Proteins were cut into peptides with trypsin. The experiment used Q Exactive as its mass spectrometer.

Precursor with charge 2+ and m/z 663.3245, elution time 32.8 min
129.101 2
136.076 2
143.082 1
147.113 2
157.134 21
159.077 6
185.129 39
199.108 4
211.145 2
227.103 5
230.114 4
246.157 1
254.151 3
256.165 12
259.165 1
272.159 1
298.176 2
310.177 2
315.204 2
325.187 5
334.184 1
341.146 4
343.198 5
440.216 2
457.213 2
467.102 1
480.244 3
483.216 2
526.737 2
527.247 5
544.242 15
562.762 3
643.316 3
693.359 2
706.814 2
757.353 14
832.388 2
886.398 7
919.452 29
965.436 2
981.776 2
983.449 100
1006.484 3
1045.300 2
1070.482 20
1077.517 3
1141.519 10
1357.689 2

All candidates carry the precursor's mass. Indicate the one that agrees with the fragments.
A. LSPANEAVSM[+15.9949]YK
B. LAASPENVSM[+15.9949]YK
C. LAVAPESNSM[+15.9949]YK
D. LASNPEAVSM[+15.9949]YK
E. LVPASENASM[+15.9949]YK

Option B. Matching the b and y ions to the spectrum gives 6 for A, 13 for B, 6 for C, 8 for D and 4 for E.

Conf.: 99%
Peak assignments:
- 147.113: y1
- 310.177: y2
- 457.213: y3
- 544.242: y4
- 643.316: y5
- 757.353: y6
- 886.398: y7
- 983.449: y8
- 1070.482: y9
- 1141.519: y10
- 185.129: b2
- 256.165: b3
- 343.198: b4
- 129.101: y1-H2O
- 480.244: y4-CH4SO
- 693.359: y6-CH4SO
- 919.452: y8-CH4SO
- 965.436: y8-H2O
- 1006.484: y9-CH4SO
- 526.737: y9-H2O^2
- 1077.517: y10-CH4SO
- 325.187: b4-H2O
- 157.134: a2
- 315.204: a4
- 143.082: AA internal
- 159.077: AS internal
- 199.108: PE-CO internal
- 227.103: PE internal
- 230.114: AAS internal
- 341.146: PEN internal
- 440.216: PENV internal
- 527.247: PENVS internal
- 136.076: immonium Y